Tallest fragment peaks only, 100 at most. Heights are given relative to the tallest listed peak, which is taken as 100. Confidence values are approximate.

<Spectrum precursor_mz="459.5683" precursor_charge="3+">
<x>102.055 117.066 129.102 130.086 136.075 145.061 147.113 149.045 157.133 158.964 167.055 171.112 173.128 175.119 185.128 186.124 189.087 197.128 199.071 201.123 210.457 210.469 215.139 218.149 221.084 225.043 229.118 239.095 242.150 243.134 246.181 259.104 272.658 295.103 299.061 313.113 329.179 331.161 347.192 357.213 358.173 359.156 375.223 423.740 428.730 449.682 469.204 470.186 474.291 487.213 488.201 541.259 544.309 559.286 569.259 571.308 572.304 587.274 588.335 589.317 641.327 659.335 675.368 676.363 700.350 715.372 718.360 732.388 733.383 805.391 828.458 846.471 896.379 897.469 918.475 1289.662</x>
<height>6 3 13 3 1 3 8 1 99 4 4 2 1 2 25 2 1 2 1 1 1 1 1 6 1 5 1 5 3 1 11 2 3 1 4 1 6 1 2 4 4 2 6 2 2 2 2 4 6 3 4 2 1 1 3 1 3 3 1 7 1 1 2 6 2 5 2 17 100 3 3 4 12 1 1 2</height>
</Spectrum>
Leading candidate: SGGKELSEELEAK 0.90
PTMs: none
Chemical formula: C57H97N15O24
Calculated mass: 1375.6831 Da
Mass error: -0.0 ppm
Matched intensity: 17%
Taxon: Nitrososphaera viennensis
Measured neutral mass: 1375.683 Da
Residues the ladder does not order: G3-E5, E9-L10
Annotated peaks:
102.055 → immonium E
117.066 → a2
129.102 → y1-18
130.086 → y1-17
145.061 → b2
147.113 → y1
201.123 → y2-17
218.149 → y2
329.179 → y3-18
347.192 → y3
544.309 → a6
571.308 → y5-18
572.304 → b6
589.317 → y5
641.327 → b7-18
659.335 → b7
700.350 → y6-18
718.360 → y6
805.391 → y7
918.475 → y8
1289.662 → y12

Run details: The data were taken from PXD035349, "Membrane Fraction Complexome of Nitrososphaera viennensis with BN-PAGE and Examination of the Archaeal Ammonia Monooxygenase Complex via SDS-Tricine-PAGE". The specimen is from Nitrososphaera viennensis EN76. Sample details: strain: EN76; material: membrane fraction; medium: freshwater medium with ammonium chloride and pyruvate; setting: continuous bioreactor culture; extract: n-dodecyl-beta-D-maltoside solubilised membrane proteins, gel bands. Proteolysis: trypsin. The mass spectrometer used for acquisition was Q Exactive HF. Where isotope peaks gave a fragment's charge, it was converted to its singly charged m/z.